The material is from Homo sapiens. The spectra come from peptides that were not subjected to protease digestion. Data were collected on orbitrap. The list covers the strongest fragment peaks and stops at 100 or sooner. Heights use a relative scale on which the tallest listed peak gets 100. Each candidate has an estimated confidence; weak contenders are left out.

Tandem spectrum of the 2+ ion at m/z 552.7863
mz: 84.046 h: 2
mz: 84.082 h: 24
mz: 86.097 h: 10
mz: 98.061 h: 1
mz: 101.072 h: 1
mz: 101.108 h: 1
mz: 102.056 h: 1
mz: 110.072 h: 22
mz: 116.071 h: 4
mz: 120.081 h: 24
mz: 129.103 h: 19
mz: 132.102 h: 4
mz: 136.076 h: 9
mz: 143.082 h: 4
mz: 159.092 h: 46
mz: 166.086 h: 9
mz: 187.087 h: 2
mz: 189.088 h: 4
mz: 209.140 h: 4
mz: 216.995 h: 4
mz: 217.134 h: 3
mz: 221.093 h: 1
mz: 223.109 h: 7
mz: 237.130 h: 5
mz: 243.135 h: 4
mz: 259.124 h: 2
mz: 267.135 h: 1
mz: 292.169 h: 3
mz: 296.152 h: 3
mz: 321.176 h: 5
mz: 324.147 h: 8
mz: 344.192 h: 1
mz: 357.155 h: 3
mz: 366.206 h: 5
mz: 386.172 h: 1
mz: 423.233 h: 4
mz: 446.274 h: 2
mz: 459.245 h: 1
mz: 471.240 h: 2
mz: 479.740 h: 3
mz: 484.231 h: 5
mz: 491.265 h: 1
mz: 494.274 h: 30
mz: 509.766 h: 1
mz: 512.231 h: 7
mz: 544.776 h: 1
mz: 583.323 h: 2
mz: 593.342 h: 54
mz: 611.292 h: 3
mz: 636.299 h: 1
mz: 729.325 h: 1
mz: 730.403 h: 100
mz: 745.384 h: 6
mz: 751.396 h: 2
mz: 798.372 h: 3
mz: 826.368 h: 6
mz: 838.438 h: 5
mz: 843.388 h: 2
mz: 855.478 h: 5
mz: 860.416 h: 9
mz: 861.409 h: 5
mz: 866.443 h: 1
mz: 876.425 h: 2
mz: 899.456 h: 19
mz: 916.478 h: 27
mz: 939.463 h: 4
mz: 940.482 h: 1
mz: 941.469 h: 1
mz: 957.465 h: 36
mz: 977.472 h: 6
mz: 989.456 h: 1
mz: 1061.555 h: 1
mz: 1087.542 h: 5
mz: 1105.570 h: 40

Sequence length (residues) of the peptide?
Residue count: 9.

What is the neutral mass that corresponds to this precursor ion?
Neutral mass: 1103.558 Da; formula: (m/z − 1.00728) × 2.

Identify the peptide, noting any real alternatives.
* STWHVARTF - 99%

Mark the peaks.
110.072 is immonium H, 120.081 is immonium F, 159.092 is immonium W, 166.086 is y1, 189.088 is b2, 267.135 is y2, 296.152 is int. WH-CO, 324.147 is int. WH, 357.155 is b3-H2O, 423.233 is y3, 484.231 is a4, 494.274 is y4, 512.231 is b4, 593.342 is y5, 611.292 is b5, 730.403 is y6, 838.438 is b7, 899.456 is y7-NH3, 916.478 is y7, 939.463 is b8

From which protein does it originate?
Equilibrative nucleobase transporter 1 (SLC43A3, Q8NBI5), residues 197 to 205.

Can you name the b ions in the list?
b2, b4, b5, b7 and b8.